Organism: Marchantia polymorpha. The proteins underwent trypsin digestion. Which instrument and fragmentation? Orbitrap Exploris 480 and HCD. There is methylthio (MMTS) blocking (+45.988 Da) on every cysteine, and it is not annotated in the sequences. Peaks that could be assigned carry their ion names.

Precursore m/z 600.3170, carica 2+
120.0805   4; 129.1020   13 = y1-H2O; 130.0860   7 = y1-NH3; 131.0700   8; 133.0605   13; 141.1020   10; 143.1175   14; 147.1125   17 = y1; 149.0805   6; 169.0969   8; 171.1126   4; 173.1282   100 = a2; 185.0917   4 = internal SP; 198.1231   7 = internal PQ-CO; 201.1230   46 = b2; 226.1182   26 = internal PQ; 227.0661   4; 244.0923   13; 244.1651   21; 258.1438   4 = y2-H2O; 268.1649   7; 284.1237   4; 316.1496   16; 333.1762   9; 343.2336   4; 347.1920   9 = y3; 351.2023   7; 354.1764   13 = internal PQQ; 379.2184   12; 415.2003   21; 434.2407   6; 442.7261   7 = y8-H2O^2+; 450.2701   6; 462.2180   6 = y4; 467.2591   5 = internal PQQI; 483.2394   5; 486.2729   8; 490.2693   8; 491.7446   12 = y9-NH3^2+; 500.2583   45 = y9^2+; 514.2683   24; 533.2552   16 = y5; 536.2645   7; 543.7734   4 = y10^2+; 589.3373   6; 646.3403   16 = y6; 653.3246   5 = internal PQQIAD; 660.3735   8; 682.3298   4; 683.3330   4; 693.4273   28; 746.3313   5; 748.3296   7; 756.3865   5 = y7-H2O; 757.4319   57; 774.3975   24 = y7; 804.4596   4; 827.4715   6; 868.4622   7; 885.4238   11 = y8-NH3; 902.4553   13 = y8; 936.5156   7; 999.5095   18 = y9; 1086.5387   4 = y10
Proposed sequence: ISPQQIADAEK
ID confidence: 99%
Monoisotopic mass: 1198.6194 Da
Error: +0.1 ppm
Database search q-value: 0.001
Order not fixed by the main ion series: A9-E10